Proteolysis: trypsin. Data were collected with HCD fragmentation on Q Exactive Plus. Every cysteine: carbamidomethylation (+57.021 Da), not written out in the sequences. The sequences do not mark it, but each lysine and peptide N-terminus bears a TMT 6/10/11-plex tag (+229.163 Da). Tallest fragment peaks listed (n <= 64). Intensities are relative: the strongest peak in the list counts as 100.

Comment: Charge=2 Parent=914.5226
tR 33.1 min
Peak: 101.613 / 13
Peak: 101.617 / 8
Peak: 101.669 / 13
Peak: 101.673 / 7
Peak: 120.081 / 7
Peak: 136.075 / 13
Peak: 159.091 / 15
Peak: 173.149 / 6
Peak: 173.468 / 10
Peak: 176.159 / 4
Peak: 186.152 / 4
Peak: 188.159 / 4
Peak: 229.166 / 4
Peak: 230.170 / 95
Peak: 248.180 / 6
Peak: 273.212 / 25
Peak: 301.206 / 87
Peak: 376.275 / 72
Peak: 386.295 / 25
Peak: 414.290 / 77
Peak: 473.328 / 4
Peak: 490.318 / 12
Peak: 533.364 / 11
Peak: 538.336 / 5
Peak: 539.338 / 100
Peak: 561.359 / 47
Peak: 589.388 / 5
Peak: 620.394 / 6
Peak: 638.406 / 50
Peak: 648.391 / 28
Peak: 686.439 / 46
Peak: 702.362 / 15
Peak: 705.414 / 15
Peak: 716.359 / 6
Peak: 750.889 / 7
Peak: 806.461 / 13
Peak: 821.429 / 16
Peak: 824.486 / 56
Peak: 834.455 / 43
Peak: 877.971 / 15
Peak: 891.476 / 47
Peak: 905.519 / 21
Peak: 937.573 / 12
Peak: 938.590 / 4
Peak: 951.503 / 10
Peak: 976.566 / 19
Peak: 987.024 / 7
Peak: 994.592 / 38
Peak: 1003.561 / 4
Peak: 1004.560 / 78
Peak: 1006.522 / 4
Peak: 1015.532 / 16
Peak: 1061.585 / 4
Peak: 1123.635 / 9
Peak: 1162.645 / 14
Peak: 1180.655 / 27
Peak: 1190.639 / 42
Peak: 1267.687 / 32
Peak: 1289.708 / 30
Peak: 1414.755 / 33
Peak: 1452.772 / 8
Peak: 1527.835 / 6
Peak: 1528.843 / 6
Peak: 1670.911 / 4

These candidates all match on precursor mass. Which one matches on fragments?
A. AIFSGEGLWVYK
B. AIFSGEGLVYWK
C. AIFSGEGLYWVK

Final answer: A, AIFSGEGLWVYK. Matched b and y ions: 22 for A, 18 for B and 18 for C.

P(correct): 0.99
Labelled peaks:
y2 539.338
whole tag 230.170
b1 301.206
b8 1004.560
b2 414.290
y1 376.275
y4 824.486
y3 638.406
b7 891.476
b3 561.359
b6 834.455
b9 1190.639
y6 994.592
y10 1414.755
y9 1267.687
b10 1289.708
b4 648.391
y8 1180.655
a1 273.212
a2 386.295
precursor-H2O++ 905.519
a8 976.566
immonium W 159.091
b5 705.414
y8-H2O 1162.645
immonium Y 136.075
a6 806.461
y5 937.573
a3 533.364
y7 1123.635
b11 1452.772
immonium F 120.081
y3-H2O 620.394
y11 13C 1528.843
y11 1527.835